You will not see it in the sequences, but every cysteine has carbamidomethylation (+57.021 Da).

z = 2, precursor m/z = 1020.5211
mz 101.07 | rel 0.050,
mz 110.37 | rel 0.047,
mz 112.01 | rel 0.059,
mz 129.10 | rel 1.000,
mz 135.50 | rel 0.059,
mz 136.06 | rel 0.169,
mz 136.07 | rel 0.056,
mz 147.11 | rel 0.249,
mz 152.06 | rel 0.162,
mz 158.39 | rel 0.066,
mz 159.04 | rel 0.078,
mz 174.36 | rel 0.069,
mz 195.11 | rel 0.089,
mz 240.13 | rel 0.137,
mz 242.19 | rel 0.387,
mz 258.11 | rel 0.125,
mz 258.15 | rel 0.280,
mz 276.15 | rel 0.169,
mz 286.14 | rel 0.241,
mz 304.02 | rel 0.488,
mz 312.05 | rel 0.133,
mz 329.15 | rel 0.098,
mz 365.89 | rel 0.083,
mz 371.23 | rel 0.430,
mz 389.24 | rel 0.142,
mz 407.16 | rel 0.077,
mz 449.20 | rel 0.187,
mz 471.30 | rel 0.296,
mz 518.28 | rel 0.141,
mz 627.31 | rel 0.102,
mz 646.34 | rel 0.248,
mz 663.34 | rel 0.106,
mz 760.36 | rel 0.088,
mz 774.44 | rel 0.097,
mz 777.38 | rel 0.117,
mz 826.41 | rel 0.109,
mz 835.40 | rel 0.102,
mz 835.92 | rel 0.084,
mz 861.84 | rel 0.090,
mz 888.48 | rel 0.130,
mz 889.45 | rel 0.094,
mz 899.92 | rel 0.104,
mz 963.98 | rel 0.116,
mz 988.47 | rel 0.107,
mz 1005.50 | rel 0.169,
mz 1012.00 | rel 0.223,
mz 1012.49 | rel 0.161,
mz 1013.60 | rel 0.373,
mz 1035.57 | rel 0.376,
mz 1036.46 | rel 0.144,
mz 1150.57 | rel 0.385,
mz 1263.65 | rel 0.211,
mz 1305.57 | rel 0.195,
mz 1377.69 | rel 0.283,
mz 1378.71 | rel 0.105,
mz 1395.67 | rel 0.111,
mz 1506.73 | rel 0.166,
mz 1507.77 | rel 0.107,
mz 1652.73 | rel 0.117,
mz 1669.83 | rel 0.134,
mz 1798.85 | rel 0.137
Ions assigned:
* 147.11 = y(1)+
* 276.15 = y(2)+
* 389.24 = y(3)+
* 518.28 = y(4)+
* 646.34 = y(5)+
* 774.44 = y(6)+
* 888.48 = y(7)+
* 1035.57 = y(8)+
* 1150.57 = y(9)+
* 1263.65 = y(10)+
* 1377.69 = y(11)+
* 1506.73 = y(12)+
* 1669.83 = y(13)+
* 835.40 = y(13)++
* 1798.85 = y(14)+
* 899.92 = y(14)++
* 963.98 = y(15)++
* 242.19 = b(2)+
* 371.23 = b(3)+
* 663.34 = b(5)+
* 777.38 = b(6)+
* 1005.50 = b(8)+
* 826.41 = b(13)++
* 129.10 = y(1)-H2O+
* 258.15 = y(2)-H2O+
* 760.36 = b(6)-NH3+
* 988.47 = b(8)-NH3+
* 1012.00 = parent-NH3++
* 407.16 = YEN internal
* 101.07 = Imm-Q
* 136.07 = Imm-Y
Leading candidate: LKEYENLDFNKQELEK
P(correct): 0.99
Lower-ranked matches: n/a
Modified residues: none
Molecular formula: C91H142N22O31
Monoisotopic mass: 2039.0211 Da
Intensity explained: 60%
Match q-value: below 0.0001
Measured neutral mass: 2039.028 Da

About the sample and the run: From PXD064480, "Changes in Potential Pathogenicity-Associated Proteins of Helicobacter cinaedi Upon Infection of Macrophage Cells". The sample was prepared from Helicobacter cinaedi CCUG 18818 = ATCC BAA-847. Recorded for this sample: strain: ATCC BAA-847. The proteins had been digested by trypsin. The spectra were recorded on Q Exactive HF.